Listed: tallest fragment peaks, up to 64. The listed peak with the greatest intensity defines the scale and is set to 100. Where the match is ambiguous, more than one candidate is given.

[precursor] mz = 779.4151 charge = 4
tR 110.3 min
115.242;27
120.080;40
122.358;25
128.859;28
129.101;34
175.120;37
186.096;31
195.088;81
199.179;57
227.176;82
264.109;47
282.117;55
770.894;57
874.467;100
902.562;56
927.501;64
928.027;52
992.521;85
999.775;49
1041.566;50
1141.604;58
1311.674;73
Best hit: GHSVLPLEEAVEGFKEQIQNQLDHLKR [90%]
Molecular formula: C137H220N40O43
Monoisotopic mass: 3113.6258 Da
Error: +1.8 ppm
Share of listed intensity explained: 45%
Bond coverage: 7 of 26
Protein: Zinc finger protein RFP (TRIM27, P14373)
Taxon: Homo sapiens
Explained peaks:
mz,ion
120.080,immonium F
175.120,y1
195.088,b2
264.109,b3-H2O
282.117,b3
874.467,y22 3+
927.501,y15 2+
1041.566,y17 2+
1141.604,y19 2+

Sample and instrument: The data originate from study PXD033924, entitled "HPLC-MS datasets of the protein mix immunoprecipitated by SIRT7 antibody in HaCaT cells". Sample origin: Homo sapiens. The sample: strain: HaCaT; material: keratinocyte cell lysate; medium: DMEM with 10% fetal bovine serum. Protease for the digest: trypsin. Tandem mass spectra were obtained on Orbitrap Fusion by means of HCD fragmentation.